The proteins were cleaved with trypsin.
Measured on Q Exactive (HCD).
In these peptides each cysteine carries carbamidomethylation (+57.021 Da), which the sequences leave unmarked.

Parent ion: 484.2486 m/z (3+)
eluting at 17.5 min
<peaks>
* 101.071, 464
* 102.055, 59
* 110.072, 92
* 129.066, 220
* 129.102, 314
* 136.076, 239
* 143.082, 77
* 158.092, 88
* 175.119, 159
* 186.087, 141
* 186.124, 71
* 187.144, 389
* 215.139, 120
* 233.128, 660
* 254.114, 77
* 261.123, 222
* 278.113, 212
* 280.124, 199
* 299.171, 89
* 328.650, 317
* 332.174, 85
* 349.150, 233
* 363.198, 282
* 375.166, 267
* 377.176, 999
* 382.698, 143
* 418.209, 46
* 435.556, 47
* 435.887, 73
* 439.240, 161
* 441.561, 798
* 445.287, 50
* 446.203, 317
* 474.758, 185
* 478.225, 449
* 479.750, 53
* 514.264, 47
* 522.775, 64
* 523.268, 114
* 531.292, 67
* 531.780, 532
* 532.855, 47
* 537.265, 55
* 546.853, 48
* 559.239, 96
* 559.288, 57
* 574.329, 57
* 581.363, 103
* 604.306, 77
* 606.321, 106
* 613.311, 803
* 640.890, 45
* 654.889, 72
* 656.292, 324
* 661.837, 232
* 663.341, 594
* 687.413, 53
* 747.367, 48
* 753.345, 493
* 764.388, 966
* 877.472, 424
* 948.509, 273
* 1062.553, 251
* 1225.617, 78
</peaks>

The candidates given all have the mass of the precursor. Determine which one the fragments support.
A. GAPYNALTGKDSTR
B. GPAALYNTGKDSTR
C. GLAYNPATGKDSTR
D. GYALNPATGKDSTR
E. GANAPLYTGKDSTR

Answer A: GAPYNALTGKDSTR. The counts of b and y ions that match are 18 for A, 10 for B, 9 for C, 9 for D and 10 for E.

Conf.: secure, 99%
Peak assignments:
101.071: a2
129.066: b2
136.076: immonium Y
158.092: y1-17
175.119: y1
186.087: int(NA)
186.124: int(GK)
187.144: int(LT-28)
215.139: int(LT)
233.128: int(PY-28)
261.123: int(PY)
278.113: int(YN)
299.171: int(NAL)
332.174: y6^2+
349.150: int(YNA)
363.198: y3
375.166: int(PYN)
382.698: y7^2+
439.240: y8^2+
441.561: y12^3+
446.203: int(APYN)
474.758: y9^2+
478.225: y4
522.775: y10-18^2+
523.268: y10-17^2+
531.780: y10^2+
559.288: int(PYNAL)
604.306: y11-18^2+
606.321: y5
613.311: y11^2+
661.837: y12^2+
663.341: y6
747.367: y7-17
764.388: y7
877.472: y8
948.509: y9
1062.553: y10
1225.617: y11